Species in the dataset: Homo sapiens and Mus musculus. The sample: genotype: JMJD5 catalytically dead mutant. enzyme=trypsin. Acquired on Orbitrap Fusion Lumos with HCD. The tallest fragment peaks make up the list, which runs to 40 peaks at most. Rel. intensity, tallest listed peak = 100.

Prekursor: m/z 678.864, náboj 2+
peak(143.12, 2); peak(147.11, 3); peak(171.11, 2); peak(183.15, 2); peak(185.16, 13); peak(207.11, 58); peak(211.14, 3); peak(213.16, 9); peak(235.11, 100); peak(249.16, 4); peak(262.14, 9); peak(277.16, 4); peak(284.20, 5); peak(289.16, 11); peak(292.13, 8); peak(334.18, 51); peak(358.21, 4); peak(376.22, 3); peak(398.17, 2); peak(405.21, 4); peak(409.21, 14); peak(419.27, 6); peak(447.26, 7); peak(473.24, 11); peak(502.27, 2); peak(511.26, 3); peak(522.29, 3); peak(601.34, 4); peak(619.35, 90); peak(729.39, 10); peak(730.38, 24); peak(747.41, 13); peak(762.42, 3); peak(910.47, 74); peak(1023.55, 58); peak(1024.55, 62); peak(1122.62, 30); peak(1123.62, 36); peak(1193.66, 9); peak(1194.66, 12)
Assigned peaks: 147.11: y1 +K | 262.14: y2 +D | 409.21: y3 +F | 522.29: y4 +L | 619.35: y5 +P | 747.41: y6 +Q | 910.47: y7 +Y | 1023.55: y8 +L | 1122.62: y9 +V | 1193.66: y10 +A | 235.11: b2 +YA | 334.18: b3 +V | 447.26: b4 +L | 601.34: y5-H2O | 729.39: y6-H2O | 730.38: y6-NH3 | 207.11: a2 | 419.27: a4 | 143.12: AV-CO internal | 171.11: AV internal | 183.15: PL-CO internal | 185.16: VL-CO internal | 211.14: PL internal | 213.16: VL internal | 249.16: LY-CO internal | 277.16: LY internal | 284.20: AVL internal | 292.13: YQ internal | 358.21: PLF internal | 376.22: VLY internal | 405.21: LYQ internal | 473.24: PLFD internal | 502.27: LYQP internal | 1024.55: y8 iso1 | 1123.62: y9 iso1 | 1194.66: y10 iso1
Sequences that fit:
1. YAVLYQPLFDK, high
Calculated mass: 1355.7125 Da | Explained intensity: 98%